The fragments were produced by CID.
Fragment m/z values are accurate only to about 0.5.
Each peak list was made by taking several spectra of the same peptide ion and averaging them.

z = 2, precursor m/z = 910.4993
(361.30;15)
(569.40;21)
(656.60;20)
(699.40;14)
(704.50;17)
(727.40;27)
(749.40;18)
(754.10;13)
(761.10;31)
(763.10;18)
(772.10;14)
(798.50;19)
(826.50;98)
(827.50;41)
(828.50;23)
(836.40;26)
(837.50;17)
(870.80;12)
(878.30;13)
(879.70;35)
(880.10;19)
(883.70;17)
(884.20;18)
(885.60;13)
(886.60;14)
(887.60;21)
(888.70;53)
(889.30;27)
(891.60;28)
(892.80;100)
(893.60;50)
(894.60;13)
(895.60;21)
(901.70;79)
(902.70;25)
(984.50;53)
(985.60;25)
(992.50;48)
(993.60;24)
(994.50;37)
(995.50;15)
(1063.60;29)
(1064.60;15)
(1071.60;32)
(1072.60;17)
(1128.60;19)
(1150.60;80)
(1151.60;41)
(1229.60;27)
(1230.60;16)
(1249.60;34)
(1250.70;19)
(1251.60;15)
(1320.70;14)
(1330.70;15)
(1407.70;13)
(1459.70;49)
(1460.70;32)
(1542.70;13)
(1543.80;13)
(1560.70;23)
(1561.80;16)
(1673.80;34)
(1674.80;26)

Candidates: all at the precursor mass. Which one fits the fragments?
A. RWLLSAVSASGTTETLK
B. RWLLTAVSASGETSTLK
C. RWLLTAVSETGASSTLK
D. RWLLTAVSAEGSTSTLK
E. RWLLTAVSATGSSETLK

The answer is RWLLSAVSASGTTETLK, option A.

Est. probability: 99%
Annotated peaks: 361.30 -> y3, 749.40 -> y7, 836.40 -> y8, 994.50 -> y10, 1251.60 -> y13, 569.40 -> b4, 727.40 -> b6, 826.50 -> b7, 984.50 -> b9, 1071.60 -> b10, 1128.60 -> b11, 1229.60 -> b12, 1330.70 -> b13, 1459.70 -> b14, 1560.70 -> b15, 1673.80 -> b16, 1542.70 -> b15-H2O, 699.40 -> a6, 798.50 -> a7, 901.70 -> precursor-H2O^2, 827.50 -> b7 M+1, 837.50 -> y8 M+1, 985.60 -> b9 M+1, 995.50 -> y10 M+1, 1072.60 -> b10 M+1, 1230.60 -> b12 M+1, 1460.70 -> b14 M+1, 1543.80 -> b15-H2O M+1, 1561.80 -> b15 M+1, 1674.80 -> b16 M+1